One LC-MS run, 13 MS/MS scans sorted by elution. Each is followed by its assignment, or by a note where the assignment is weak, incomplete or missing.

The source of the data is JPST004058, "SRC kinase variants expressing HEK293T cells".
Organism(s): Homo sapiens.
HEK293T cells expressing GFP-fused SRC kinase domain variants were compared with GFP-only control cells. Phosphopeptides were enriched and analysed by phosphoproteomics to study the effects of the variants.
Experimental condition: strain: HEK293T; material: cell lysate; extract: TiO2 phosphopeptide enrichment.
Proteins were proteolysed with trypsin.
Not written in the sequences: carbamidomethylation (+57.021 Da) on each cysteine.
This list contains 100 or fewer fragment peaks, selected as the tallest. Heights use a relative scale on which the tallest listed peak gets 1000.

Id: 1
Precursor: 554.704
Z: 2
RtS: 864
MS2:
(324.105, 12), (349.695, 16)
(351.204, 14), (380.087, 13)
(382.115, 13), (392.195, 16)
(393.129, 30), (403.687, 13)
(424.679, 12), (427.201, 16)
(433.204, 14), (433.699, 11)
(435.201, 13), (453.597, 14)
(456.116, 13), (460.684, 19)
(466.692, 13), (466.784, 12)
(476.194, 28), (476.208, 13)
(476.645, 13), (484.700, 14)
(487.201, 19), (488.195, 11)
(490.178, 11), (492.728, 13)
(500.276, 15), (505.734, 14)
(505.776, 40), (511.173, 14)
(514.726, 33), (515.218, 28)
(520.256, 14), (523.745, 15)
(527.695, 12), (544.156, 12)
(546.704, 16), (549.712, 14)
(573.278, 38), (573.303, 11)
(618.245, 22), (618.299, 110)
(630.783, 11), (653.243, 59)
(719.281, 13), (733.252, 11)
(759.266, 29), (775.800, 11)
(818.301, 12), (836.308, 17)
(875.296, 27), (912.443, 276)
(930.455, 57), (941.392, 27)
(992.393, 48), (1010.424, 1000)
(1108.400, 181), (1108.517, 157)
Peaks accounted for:
- 618.299: y4
- 476.645: y6++
- 324.105: b2
- 393.129: b3-H3PO4
- 836.308: b6-H3PO4
- 1108.400: p
Top hit: RS[Phospho]S[Phospho]QEWR
Confidence: 0.90
Molecular formula: C39H63N15O19P2; Bonds covered: 3 of 6; Species: Homo sapiens

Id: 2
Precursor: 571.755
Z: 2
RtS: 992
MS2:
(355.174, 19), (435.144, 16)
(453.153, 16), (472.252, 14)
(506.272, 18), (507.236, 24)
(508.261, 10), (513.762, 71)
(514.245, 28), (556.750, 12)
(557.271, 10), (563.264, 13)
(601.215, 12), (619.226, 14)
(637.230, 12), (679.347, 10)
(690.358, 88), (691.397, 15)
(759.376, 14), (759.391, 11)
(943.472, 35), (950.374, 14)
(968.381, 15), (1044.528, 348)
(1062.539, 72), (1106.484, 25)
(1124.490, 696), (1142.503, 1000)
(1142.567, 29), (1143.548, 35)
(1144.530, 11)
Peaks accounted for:
- 506.272: y4
- 690.358: y6
- 507.236: y8++
- 453.153: b3
- 637.230: b5
- 968.381: b8
- 759.376: y7-H3PO4
- 355.174: b3-H3PO4
- 435.144: b3-H2O
- 619.226: b5-H2O
- 950.374: b8-H2O
- 1142.503: p
Top hit: ERS[Phospho]PSPSFR
Confidence: 0.90
Molecular formula: C45H72N15O18P; Bonds covered: 4 of 8; Species: Homo sapiens

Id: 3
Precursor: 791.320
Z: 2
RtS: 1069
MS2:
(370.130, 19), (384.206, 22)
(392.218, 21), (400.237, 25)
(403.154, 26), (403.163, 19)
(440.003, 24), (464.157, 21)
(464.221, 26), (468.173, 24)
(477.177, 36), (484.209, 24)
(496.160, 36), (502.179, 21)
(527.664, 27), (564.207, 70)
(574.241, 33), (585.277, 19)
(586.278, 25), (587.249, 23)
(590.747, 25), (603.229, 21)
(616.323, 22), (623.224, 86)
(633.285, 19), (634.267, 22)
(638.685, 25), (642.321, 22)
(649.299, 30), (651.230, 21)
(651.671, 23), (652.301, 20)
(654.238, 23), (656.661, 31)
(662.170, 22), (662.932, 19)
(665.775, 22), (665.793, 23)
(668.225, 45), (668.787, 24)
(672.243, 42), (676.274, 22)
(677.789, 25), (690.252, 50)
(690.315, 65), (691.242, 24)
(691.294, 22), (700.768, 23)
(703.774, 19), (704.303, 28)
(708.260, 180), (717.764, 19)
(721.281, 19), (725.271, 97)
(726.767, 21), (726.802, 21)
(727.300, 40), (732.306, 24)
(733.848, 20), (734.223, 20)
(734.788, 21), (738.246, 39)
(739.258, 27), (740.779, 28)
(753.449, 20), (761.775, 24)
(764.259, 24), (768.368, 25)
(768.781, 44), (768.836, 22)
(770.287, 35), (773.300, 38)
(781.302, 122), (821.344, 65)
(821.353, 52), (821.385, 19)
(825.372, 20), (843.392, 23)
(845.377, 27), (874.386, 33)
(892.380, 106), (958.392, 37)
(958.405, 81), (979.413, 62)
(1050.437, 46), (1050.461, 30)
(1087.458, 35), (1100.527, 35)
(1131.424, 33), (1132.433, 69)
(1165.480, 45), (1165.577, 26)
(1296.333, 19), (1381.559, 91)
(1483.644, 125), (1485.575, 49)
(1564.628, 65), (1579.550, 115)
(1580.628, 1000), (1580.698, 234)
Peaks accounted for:
- 477.177: y3
- 564.207: y4
- 651.230: y5
- 708.260: y6
- 821.344: y7
- 892.380: y8
- 979.413: y9
- 1050.461: y10
- 1165.480: y11
- 1381.559: y13
- 726.802: y14++
- 603.229: b6
- 690.252: b7
- 874.386: b9
- 691.242: y6-NH3
- 574.241: y11-H2O++
- 672.243: b7-H2O
- 1087.458: b12-H2O
Top hit: EASEDASALGSSSY[Phospho]K
Confidence: 0.99
Molecular formula: C61H97N16O31P; Bonds covered: 11 of 14; Species: Homo sapiens

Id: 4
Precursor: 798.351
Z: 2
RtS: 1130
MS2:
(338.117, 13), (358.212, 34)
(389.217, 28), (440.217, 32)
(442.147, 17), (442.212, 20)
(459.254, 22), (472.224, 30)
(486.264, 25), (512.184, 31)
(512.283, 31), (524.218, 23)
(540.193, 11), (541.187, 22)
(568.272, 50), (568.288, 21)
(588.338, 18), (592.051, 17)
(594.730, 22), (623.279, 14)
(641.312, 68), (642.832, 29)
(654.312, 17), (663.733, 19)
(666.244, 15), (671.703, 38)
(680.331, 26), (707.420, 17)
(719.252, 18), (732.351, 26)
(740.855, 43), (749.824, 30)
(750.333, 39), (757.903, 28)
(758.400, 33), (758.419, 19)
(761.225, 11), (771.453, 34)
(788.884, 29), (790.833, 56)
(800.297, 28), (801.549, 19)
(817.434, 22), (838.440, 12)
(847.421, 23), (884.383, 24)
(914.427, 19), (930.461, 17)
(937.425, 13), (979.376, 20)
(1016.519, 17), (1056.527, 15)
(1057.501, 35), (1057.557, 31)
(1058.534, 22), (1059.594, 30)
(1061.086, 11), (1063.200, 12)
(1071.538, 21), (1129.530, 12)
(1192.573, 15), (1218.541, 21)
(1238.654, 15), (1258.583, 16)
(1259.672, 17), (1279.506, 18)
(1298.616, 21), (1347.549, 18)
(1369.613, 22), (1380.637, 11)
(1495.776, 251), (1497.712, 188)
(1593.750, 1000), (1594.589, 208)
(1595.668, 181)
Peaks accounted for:
- 358.212: y3
- 930.461: y8
- 1129.530: y10
- 1258.583: y11
- 338.117: b3
- 666.244: b6
- 440.217: b5-H3PO4
- 568.272: b6-H3PO4
Top hit: S[Phospho]AVEAQNEVTENPK
Confidence: 0.90
Molecular formula: C62H103N18O29P; Bonds covered: 4 of 13; Species: Homo sapiens

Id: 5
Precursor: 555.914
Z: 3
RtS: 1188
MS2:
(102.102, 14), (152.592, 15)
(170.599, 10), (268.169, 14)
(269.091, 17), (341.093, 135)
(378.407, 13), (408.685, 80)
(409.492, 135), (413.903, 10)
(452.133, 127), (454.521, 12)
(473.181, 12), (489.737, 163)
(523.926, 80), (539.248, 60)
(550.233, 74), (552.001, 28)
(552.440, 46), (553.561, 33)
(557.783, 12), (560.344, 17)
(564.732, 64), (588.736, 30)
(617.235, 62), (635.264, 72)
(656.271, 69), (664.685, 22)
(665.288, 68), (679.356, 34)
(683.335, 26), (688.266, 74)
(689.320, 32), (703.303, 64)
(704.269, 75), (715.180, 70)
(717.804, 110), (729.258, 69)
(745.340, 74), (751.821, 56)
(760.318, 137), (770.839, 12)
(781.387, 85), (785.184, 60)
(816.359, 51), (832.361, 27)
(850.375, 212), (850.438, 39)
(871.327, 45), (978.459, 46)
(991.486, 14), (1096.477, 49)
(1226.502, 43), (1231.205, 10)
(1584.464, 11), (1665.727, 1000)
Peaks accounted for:
- 850.375: y6
- 978.459: y7
- 489.737: y7++
- 452.133: b3
- 688.266: b5
- 816.359: b6
- 408.685: b6++
- 635.264: b9++
- 760.318: b11++
- 832.361: y6-H2O
- 550.233: p-NH3+++
- 1665.727: p
- 617.235: int. PY[Phospho]LY
- 704.269: int. PY[Phospho]LYS
Top hit: HAY[Phospho]VHKPY[Phospho]LYSK
Confidence: 0.75
Alternative assignments: HAY[Phospho]VHKPYLY[Phospho]SK (0.15)
The peaks do not settle the modification site.
Species: Homo sapiens

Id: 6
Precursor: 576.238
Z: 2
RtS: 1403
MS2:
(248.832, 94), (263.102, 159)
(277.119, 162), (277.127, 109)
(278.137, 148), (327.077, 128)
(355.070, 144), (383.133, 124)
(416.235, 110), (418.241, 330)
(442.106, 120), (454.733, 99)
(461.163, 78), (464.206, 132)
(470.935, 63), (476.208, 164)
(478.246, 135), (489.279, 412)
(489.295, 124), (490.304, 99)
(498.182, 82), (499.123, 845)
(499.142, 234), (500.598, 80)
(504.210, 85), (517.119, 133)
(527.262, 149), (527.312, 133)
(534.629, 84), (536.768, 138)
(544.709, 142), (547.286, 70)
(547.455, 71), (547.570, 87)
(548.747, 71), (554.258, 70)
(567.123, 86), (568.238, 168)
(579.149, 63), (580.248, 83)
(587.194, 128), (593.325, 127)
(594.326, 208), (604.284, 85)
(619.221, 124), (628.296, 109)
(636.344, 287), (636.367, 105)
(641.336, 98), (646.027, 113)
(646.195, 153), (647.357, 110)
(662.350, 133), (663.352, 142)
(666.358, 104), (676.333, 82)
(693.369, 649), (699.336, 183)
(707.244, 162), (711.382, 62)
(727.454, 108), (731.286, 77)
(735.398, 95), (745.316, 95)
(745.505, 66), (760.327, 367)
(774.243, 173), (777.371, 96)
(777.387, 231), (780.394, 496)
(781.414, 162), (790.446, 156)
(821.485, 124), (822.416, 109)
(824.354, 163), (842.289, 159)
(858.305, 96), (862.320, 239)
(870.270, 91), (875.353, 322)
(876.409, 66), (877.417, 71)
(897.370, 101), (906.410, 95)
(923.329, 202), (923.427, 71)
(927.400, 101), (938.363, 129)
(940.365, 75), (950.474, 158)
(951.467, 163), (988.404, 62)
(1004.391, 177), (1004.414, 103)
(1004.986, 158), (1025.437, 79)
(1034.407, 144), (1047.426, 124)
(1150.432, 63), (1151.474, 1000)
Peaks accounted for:
- 593.325: y5
- 760.327: y6
- 875.353: y7
- 1004.391: y8
- 277.119: b2
- 662.350: y6-H3PO4
- 777.371: y7-H3PO4
- 906.410: y8-H3PO4
- 461.163: b4-H3PO4
Top hit: FEDS[Phospho]PSYVK
Confidence: 0.85
Molecular formula: C49H71N10O20P; Bonds covered: 4 of 8; Species: Homo sapiens

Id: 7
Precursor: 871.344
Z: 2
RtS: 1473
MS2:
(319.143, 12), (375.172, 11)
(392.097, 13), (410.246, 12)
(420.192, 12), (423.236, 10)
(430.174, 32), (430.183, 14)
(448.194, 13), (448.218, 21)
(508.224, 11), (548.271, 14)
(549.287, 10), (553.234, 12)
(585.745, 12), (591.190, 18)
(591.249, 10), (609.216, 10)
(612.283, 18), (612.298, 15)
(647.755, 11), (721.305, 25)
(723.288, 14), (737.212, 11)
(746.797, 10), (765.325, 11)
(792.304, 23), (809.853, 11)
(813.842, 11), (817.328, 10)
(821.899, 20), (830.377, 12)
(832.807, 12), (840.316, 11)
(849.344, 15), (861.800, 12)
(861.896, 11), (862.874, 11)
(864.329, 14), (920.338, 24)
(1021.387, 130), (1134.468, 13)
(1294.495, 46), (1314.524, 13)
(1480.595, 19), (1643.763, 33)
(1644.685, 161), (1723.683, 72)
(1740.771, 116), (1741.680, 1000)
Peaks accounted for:
- 548.271: y5
- 920.338: y7
- 1021.387: y8
- 1134.468: y9
- 1294.495: y10
- 647.755: y10++
- 1480.595: y12
- 448.194: b4
- 721.305: b6
- 430.174: b4-H2O
- 420.192: a4
- 1741.680: p
Top hit: TCSVCITEY[Phospho]TEGNK
Confidence: 0.90
Molecular formula: C67H109N18O30PS2; Bonds covered: 6 of 13; Species: Homo sapiens

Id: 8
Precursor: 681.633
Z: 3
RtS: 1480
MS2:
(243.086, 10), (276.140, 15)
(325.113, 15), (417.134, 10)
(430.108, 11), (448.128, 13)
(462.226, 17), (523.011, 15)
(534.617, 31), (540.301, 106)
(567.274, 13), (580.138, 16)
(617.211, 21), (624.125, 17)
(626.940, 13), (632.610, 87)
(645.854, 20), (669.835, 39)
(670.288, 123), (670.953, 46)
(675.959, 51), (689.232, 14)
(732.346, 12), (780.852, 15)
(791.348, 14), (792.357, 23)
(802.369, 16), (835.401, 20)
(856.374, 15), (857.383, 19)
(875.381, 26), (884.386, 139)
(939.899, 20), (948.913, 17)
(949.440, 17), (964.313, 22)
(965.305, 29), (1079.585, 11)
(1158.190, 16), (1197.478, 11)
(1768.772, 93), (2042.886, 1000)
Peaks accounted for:
- 1079.585: y9
- 540.301: y9++
- 669.835: y12++
- 791.348: y13++
- 884.386: y15++
- 632.610: y16+++
- 964.313: b8
- 875.381: y15-H2O++
- 939.899: b16-H2O++
- 675.959: p-NH3+++
- 2042.886: p
Top hit: FQGEY[Phospho]GSDPEERPPNLK
Confidence: 0.85
Molecular formula: C86H128N23O33P; Bonds covered: 5 of 16; Species: Homo sapiens

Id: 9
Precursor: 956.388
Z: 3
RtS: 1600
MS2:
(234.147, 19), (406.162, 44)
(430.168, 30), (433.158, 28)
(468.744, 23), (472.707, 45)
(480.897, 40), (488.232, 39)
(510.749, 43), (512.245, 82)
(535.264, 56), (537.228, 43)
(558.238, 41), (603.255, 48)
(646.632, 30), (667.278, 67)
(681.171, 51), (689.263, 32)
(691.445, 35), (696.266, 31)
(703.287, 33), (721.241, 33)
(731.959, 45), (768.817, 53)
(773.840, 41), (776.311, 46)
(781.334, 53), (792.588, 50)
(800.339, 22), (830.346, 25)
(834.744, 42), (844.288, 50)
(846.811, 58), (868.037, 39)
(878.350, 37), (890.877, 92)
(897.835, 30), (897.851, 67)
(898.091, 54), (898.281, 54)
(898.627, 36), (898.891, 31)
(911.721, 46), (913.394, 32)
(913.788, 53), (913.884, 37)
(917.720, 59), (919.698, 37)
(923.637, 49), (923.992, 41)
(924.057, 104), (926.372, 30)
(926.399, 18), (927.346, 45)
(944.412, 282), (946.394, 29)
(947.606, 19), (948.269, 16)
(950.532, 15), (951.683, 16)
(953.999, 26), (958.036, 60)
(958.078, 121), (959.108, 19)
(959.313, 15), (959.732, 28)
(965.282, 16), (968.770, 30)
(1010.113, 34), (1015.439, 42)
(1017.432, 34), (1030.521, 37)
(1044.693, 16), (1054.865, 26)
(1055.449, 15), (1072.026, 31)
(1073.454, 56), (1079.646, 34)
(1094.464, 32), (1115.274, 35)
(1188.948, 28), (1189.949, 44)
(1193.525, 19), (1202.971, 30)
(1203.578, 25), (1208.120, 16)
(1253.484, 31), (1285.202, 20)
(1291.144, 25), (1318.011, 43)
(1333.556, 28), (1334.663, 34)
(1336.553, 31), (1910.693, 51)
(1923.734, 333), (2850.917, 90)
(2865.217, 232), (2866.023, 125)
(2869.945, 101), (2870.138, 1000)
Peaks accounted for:
- 234.147: y2
- 944.412: y7
- 472.707: y7++
- 1073.454: y8
- 537.228: y8++
- 1333.556: y10
- 667.278: y10++
- 703.287: b12++
- 897.851: b15++
- 1923.734: b16
- 1188.948: b19++
- 830.346: y6-NH3
- 926.399: y7-H2O
- 1055.449: y8-H2O
- 1094.464: y18-H3PO4++
- 913.394: b16-H3PO4++
Top hit: LPQQDHTTTTDS[Phospho]EMEEPY[Phospho]LQESK
Confidence: 0.35
Alternative assignments: LPQQDHTTTT[Phospho]DSEMEEPY[Phospho]LQESK (0.15); LPQQDHTTT[Phospho]TDSEMEEPY[Phospho]LQESK (0.15); LPQQDHTT[Phospho]TTDSEMEEPY[Phospho]LQESK (0.15)
The peaks do not settle the modification site.

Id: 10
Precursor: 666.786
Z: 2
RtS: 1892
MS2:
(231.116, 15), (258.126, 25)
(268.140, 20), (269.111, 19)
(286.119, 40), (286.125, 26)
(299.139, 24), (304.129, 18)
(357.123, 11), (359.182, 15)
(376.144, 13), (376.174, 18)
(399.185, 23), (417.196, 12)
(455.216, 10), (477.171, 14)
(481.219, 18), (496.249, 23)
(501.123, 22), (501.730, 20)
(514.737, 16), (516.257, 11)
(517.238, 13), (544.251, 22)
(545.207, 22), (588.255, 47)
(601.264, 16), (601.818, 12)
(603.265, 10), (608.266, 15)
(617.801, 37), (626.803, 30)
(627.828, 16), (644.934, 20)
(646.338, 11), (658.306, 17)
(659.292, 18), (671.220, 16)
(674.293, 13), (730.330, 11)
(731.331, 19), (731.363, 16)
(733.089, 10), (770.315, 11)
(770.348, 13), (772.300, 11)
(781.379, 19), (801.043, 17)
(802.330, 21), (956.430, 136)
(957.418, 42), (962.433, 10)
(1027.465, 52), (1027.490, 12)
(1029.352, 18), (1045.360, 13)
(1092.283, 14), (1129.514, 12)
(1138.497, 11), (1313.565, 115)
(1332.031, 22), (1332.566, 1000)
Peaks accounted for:
- 268.140: b2
- 544.251: b4
- 802.330: b6
- 1045.360: b7
- 772.300: y5-NH3
- 516.257: a4
- 617.801: p-H3PO4++
- 1332.566: p
Top hit: [Gln->pyro-Glu]-QREFEEY[Phospho]IR
Confidence: 0.90
Molecular formula: C56H82N15O21P; Bonds covered: 4 of 8; Species: Homo sapiens

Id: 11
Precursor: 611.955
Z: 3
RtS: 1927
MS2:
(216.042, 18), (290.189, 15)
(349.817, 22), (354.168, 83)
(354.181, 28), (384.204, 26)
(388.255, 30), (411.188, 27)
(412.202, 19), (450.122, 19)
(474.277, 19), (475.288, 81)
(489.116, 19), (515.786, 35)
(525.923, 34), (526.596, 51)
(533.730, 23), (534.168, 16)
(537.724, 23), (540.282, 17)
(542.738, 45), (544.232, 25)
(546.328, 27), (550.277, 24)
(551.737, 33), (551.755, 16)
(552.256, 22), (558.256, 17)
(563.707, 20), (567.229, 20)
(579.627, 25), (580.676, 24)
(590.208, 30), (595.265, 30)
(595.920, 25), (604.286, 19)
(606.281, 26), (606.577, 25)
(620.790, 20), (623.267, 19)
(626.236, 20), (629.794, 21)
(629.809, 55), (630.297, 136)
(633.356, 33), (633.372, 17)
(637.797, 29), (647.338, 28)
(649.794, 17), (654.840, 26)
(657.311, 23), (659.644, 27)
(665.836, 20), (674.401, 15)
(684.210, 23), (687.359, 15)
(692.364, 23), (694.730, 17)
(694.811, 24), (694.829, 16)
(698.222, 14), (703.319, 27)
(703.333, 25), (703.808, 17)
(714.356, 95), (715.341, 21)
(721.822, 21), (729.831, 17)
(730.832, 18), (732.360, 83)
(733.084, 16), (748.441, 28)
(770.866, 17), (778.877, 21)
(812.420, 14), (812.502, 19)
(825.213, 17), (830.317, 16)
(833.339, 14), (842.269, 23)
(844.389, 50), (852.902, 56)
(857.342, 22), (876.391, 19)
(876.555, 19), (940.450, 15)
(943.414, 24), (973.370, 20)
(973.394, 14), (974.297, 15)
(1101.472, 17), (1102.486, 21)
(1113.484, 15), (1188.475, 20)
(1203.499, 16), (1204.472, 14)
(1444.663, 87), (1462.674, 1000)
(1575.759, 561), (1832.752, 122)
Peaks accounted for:
- 388.255: y3
- 475.288: y4
- 546.328: y5
- 633.356: y6
- 876.391: y7
- 1102.486: y9
- 551.737: y9++
- 629.794: y10++
- 703.333: y11++
- 1462.674: y12
- 1575.759: y13
- 525.923: y13+++
- 852.902: y14++
- 732.360: b6
- 542.738: y9-H2O++
- 620.790: y10-H2O++
- 694.811: y11-NH3++
- 1444.663: y12-H2O
- 844.389: y14-NH3++
- 354.168: b3-H2O
- 411.188: b4-H2O
- 558.256: b5-H2O
- 714.356: b6-H2O
- 715.341: b6-NH3
- 940.450: b8-H2O
- 606.281: p-NH3+++
- 626.236: int. RPEY[Phospho]
- 216.042: immonium Y(ph)
Top hit: EELGFRPEY[Phospho]SASQLK
Confidence: 0.99
Molecular formula: C78H121N20O29P; Bonds covered: 11 of 14; Species: Homo sapiens

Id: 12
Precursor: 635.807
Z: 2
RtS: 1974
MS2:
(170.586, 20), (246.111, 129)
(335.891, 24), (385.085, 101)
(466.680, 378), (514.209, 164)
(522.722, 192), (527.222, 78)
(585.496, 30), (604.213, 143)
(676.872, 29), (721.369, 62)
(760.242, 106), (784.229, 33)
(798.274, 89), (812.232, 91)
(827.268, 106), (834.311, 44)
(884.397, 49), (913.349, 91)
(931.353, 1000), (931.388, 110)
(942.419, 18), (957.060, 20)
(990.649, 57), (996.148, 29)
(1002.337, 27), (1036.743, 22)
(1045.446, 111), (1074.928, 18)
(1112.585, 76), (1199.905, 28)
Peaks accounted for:
- 604.213: y4
- 834.311: y6
- 931.353: y7
- 522.722: y8++
- 913.349: y7-H2O
- 514.209: y8-NH3++
Top hit: IILPTEEGY[Phospho]R
Confidence: 0.90
Molecular formula: C54H88N13O20P; Bonds covered: 4 of 9; Species: Homo sapiens

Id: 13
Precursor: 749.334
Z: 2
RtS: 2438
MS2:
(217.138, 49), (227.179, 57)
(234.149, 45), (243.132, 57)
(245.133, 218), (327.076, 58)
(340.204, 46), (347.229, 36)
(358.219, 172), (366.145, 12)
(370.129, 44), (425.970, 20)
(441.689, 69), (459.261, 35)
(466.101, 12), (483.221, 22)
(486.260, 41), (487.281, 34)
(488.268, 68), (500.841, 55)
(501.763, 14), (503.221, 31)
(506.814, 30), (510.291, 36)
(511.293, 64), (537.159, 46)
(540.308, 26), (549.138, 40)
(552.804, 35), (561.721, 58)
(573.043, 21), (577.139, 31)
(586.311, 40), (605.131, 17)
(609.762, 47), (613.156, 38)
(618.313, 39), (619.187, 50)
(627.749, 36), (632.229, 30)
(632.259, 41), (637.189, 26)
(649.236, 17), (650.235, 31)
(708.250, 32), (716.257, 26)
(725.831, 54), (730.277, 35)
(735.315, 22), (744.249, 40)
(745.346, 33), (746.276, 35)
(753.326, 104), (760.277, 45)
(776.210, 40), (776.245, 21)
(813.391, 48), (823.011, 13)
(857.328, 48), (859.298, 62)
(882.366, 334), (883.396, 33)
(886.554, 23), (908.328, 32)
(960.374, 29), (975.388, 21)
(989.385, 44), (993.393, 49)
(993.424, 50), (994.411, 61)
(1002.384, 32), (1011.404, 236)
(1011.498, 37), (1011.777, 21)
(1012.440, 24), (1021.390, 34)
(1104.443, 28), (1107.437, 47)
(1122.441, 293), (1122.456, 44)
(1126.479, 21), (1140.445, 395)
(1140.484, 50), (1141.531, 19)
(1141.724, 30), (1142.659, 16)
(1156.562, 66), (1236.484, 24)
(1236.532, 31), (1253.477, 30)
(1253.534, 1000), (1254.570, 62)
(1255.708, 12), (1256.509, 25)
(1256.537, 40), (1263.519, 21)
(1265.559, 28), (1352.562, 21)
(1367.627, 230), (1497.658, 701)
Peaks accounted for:
- 234.149: y2
- 347.229: y3
- 510.291: y4
- 753.326: y5
- 882.366: y6
- 441.689: y6++
- 1011.404: y7
- 1140.445: y8
- 1253.534: y9
- 245.133: b2
- 358.219: b3
- 745.346: b6
- 735.315: y5-H2O
- 993.393: y7-H2O
- 1122.441: y8-H2O
- 561.721: y8-H2O++
- 340.204: b3-H2O
- 217.138: a2
- 1497.658: p
Top hit: MLLEEEY[Phospho]YLSK
Confidence: 0.90
Alternative assignments: MLLEEEYY[Phospho]LSK (0.05)
The peaks do not settle the modification site.
Molecular formula: C65H101N12O24PS; Bonds covered: 8 of 10; Species: Homo sapiens